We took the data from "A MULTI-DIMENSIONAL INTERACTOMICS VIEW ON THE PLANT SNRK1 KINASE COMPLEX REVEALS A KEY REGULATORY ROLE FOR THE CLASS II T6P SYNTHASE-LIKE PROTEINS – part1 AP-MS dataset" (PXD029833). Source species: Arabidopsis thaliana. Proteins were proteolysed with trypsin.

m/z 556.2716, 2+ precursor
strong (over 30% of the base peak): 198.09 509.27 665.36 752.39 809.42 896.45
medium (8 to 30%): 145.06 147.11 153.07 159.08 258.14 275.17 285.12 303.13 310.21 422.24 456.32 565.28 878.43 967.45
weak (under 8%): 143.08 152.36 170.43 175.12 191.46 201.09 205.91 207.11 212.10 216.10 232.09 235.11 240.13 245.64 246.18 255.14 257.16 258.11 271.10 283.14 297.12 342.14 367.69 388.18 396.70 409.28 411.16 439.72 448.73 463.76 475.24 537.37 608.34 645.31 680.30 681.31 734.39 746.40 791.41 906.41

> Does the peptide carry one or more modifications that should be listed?
No modifications to list.

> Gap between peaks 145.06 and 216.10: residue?
Delta = 71.04; match: alanine (A) (residue mass 71.04).

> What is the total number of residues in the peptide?
Peptide length = 12 residues.

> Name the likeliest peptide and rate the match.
{"GSASGSGVSFQK": 0.99}

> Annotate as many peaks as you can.
896.45 = y9, 809.42 = y8, 509.27 = y4, 198.09 = b3-H2O, 752.39 = y7, 665.36 = y6, 145.06 = b2, 275.17 = y2, 422.24 = y3, 878.43 = y9-H2O, 258.14 = y2-NH3, 159.08 = SA internal, 285.12 = b4-H2O, 147.11 = y1, 303.13 = b4, 791.41 = y8-H2O, 216.10 = b3, 439.72 = y9-H2O++, 475.24 = y10-H2O++, 608.34 = y5, 367.69 = y7-H2O++, 257.16 = y2-H2O, 734.39 = y7-H2O, 235.11 = SF internal, 396.70 = y8-NH3++, 232.09 = SGS internal, 342.14 = b5-H2O, 448.73 = y9++, 207.11 = SF-CO internal

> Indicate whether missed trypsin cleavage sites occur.
The peptide contains none.

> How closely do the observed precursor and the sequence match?
Computed m/z 556.2726, giving -1.7 ppm error.

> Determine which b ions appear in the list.
b2, b3 and b4.